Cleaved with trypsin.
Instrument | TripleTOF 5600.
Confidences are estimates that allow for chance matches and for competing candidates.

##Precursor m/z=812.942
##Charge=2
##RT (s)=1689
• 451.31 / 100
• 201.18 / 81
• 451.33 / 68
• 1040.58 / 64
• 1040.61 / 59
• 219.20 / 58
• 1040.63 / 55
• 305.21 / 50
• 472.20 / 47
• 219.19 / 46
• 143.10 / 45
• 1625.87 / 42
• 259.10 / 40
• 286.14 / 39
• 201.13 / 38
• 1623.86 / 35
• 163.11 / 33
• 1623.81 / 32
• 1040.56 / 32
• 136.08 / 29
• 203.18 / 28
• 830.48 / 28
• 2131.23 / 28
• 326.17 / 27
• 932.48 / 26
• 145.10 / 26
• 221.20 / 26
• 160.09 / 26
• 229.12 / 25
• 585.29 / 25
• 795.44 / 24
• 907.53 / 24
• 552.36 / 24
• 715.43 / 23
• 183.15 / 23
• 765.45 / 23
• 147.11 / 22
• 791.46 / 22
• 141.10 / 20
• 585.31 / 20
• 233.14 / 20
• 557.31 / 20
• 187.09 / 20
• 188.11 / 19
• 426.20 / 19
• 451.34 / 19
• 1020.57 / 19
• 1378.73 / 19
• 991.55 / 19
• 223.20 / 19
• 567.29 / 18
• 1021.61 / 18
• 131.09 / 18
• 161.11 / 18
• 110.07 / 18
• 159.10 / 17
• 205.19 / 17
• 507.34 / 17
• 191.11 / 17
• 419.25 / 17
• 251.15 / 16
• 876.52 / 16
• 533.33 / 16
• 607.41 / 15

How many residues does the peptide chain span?
Residue count: 12.

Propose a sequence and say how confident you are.
DLGADLPIDYTK(itraq8) (high, 99%)

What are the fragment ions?
136.08	imm Y
201.13	a2
229.12	b2
286.14	b3
305.21	tag ion
326.17	internal DLP
451.31	y1
472.20	b5
552.36	y2
585.29	b6
715.43	y3
795.44	b8
1040.58	y6
1378.73	y10-H2O

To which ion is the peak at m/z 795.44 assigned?
That peak, m/z 795.44, is b8: the first 8 residues (DLGADLPI), charge 1+.